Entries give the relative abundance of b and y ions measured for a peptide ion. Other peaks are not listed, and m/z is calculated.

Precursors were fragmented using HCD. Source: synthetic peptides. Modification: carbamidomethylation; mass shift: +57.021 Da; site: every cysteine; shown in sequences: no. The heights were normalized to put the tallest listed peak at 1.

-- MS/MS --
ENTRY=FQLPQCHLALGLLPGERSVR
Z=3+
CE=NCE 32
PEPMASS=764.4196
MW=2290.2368
#peak_mz|I|annotation
175.1190|0.08|y1
259.1639|0.02|y4++
274.1874|0.01|y2
276.1343|0.72|b2
389.2183|0.11|b3
400.7223|0.03|y7++
457.2643|0.01|y8++
542.3171|0.03|y10++
598.8591|0.03|y11++
614.3297|0.01|b5
633.3266|0.02|b11++
634.3777|0.06|y12++
690.9197|0.08|y13++
759.4492|0.13|y14++
800.4373|0.04|y7
839.4645|0.14|y15++
903.4938|0.08|y16++
952.0201|1.00|y17++
1008.5622|0.23|y18++

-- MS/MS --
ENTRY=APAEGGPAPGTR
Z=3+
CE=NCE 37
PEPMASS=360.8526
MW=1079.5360
#peak_mz|I|annotation
169.0972|0.86|b2
175.1190|0.77|y1
215.6241|0.33|y4++
240.1343|0.12|b3
276.1666|0.13|y2
333.1881|0.57|y3
430.2408|1.00|y4
483.2198|0.98|b6

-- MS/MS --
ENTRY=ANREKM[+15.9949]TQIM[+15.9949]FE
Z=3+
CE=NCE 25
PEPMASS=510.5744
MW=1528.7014
#peak_mz|I|annotation
148.0604|0.40|y1
186.0873|0.01|b2
295.1288|0.60|y2
300.1666|0.01|b5++
342.1884|0.02|b3
373.6843|0.01|b6++
424.2082|0.01|b7++
442.1642|0.05|y3
471.2310|0.04|b4
488.2375|0.17|b8++
544.7795|0.47|b9++
555.2483|0.01|y4
599.3260|0.02|b5
618.2972|1.00|b10++
691.8314|0.42|b11++
746.3614|0.01|b6
784.3546|0.01|y6
847.4091|0.01|b7
975.4677|0.01|b8
1088.5518|0.01|b9

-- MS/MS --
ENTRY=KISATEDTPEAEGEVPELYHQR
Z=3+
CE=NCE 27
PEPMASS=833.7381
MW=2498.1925
#peak_mz|I|annotation
175.1190|0.04|y1
220.6219|0.01|y3++
242.1863|0.03|b2
302.1535|0.01|y4++
303.1775|0.05|y2
329.2183|0.02|b3
358.6956|0.01|y5++
400.2554|0.02|b4
423.2169|0.01|y6++
423.7138|0.01|b8++
440.2365|0.07|y3
471.7432|0.62|y7++
472.2402|0.20|b9++
501.3031|0.03|b5
521.2775|0.10|y8++
536.7615|0.05|b10++
572.2800|0.07|b11++
603.2997|0.08|y4
614.3094|0.04|y10++
630.3457|0.03|b6
636.8013|0.08|b12++
665.3121|0.11|b13++
678.8307|0.02|y11++
714.3493|0.01|y12++
716.3839|0.08|y5
729.8334|0.11|b14++
745.3727|0.05|b7
779.3676|0.03|b15++
827.3970|0.07|y14++
827.8940|0.04|b16++
845.4265|0.05|y6
846.4203|0.17|b8
877.9208|0.03|y15++
935.4343|0.01|y16++
942.4792|1.00|y7
943.4731|0.33|b9
999.9556|0.01|y17++
1041.5476|0.08|y8
1050.4795|0.02|y18++
1072.5157|0.09|b10
1099.0184|0.01|b20++
1129.5140|0.05|y20++
1143.5529|0.07|b11
1170.5902|0.02|y9
1186.0560|0.01|y21++
1227.6117|0.07|y10
1272.5955|0.04|b12
1329.6168|0.02|b13
1356.6543|0.01|y11
1458.6594|0.03|b14
1557.7279|0.01|b15

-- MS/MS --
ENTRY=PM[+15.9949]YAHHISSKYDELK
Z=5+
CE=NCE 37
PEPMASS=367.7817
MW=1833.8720
#peak_mz|I|annotation
147.1128|1.00|y1
245.0954|0.61|b2
260.1969|0.65|y2
377.1605|0.20|b6++
389.2395|0.08|y3
479.1959|0.28|b4
504.2664|0.21|y4
616.2548|0.47|b5
667.3297|0.43|y5
753.3137|0.08|b6

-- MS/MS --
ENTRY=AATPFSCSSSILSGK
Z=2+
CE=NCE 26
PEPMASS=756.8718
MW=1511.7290
#peak_mz|I|annotation
143.0815|0.04|b2
147.1128|0.02|y1
204.1343|0.03|y2
244.1292|0.10|b3
291.1663|0.07|y3
341.1819|0.01|b4
404.2504|0.04|y4
488.2504|0.01|b5
517.3344|0.01|y5
575.2824|0.01|b6
586.7844|0.02|y11++
604.3665|0.02|y6
635.3108|1.00|y12++
685.8347|0.30|y13++
691.3985|0.01|y7
778.4305|0.04|y8
938.4612|0.06|y9
1025.4932|0.16|y10
1172.5616|0.06|y11
1222.5773|0.01|b12
1269.6144|0.20|y12
1370.6620|0.01|y13

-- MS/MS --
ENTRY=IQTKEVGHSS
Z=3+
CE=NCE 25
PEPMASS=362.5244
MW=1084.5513
#peak_mz|I|annotation
106.0499|0.06|y1
193.0819|0.32|y2
242.1499|0.52|b2
330.1408|0.06|y3
372.1878|0.09|y7++
387.1623|0.34|y4
422.7116|1.00|y8++
486.2307|0.31|y5
486.7409|0.46|y9++
615.2733|0.45|y6
743.3682|0.05|y7

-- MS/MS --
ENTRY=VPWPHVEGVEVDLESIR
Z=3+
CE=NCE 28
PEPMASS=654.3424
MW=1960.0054
#peak_mz|I|annotation
175.1190|0.08|y1
197.1284|0.14|b2
288.2030|0.05|y2
309.1634|0.02|b5++
309.1845|0.04|y5++
358.6976|0.05|b6++
366.6980|0.03|y6++
375.2350|0.34|y3
383.2078|0.06|b3
416.2322|0.09|y7++
423.2189|0.11|b7++
451.7296|0.44|b8++
480.2605|0.01|b4
480.7535|0.02|y8++
501.2638|0.21|b9++
504.2776|0.57|y4
530.2877|0.02|y9++
558.7984|0.01|y10++
565.7851|0.80|b10++
615.3193|0.23|b11++
617.3617|0.51|y5
672.8328|0.30|b12++
716.3879|0.06|b6
729.3748|0.02|b13++
732.3887|1.00|y6
741.3834|0.14|y13++
789.9097|0.26|y14++
793.8961|0.02|b14++
831.4570|0.49|y7
845.4304|0.06|b7
882.9494|0.18|y15++
902.4519|0.19|b8
931.4758|0.19|y16++
960.4996|0.33|y8
1001.5203|0.17|b9
1059.5681|0.02|y9
1116.5895|0.09|y10
1130.5629|0.24|b10
1229.6313|0.02|b11
1245.6321|0.07|y11
1344.6583|0.06|b12
1481.7594|0.01|y13
1578.8123|0.01|y14

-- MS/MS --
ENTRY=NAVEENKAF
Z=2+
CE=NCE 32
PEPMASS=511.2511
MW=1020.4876
#peak_mz|I|annotation
166.0863|0.43|y1
186.0873|1.00|b2
237.1234|0.08|y2
240.1343|0.10|y4++
285.1557|0.56|b3
365.2183|0.17|y3
414.1983|0.02|b4
479.2613|0.14|y4
543.2409|0.02|b5
608.3038|0.11|y5
737.3464|0.20|y6
836.4149|0.07|y7

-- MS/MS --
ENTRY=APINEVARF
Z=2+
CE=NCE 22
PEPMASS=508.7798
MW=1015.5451
#peak_mz|I|annotation
166.0863|0.05|y1
169.0972|0.22|b2
282.1812|0.14|b3
322.1874|0.05|y2
393.2245|0.12|y3
396.2242|0.06|b4
424.7349|0.11|y7++
426.2403|0.23|b8++
473.2613|1.00|y8++
492.2929|0.18|y4
525.2667|0.09|b5
621.3355|0.16|y5
624.3351|0.05|b6
695.3723|0.02|b7
735.3784|0.55|y6
848.4625|0.31|y7
851.4734|0.02|b8
945.5153|0.03|y8

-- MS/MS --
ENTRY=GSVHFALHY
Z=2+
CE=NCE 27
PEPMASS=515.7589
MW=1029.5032
#peak_mz|I|annotation
145.0608|0.02|b2
182.0812|0.36|y1
319.1401|0.33|y2
381.1881|0.25|b4
394.1979|0.91|y6++
425.2219|1.00|b8++
432.2242|0.07|y3
443.7321|0.23|y7++
487.2481|0.10|y8++
503.2613|0.18|y4
528.2565|0.13|b5
599.2936|0.16|b6
650.3297|0.53|y5
712.3777|0.52|b7
787.3886|0.39|y6
886.4570|0.03|y7

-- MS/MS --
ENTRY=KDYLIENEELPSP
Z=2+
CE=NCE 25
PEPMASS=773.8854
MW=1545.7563
#peak_mz|I|annotation
116.0706|0.22|y1
203.1026|0.05|y2
244.1292|0.02|b2
300.1554|0.77|y3
407.1925|0.01|b3
413.2395|0.06|y4
520.2766|0.04|b4
567.7693|0.03|b9++
624.3113|0.01|b10++
633.3607|0.14|b5
672.8377|0.04|b11++
716.3538|0.03|b12++
762.4033|0.06|b6
785.3676|0.01|y7
876.4462|0.02|b7
914.4102|0.02|y8
1005.4888|0.05|b8
1027.4943|0.01|y9
1134.5314|0.18|b9
1247.6154|1.00|b10
1431.7002|0.12|b12

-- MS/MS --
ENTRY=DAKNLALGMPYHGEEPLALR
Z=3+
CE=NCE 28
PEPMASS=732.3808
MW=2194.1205
#peak_mz|I|annotation
175.1190|0.20|y1
315.1663|0.10|b3
429.2092|0.21|b4
511.2749|0.38|y9++
542.2933|0.19|b5
569.3770|0.21|y5
613.3304|0.07|b6
641.3329|0.87|y11++
656.3293|0.08|b12++
706.8532|0.22|y12++
735.3639|0.55|y13++
783.4359|0.07|b8
791.9059|0.63|y14++
827.4245|0.94|y15++
883.9666|0.39|y16++
884.4836|1.00|y8
940.9880|0.70|y17++
1021.5425|0.26|y9
1281.6586|0.32|y11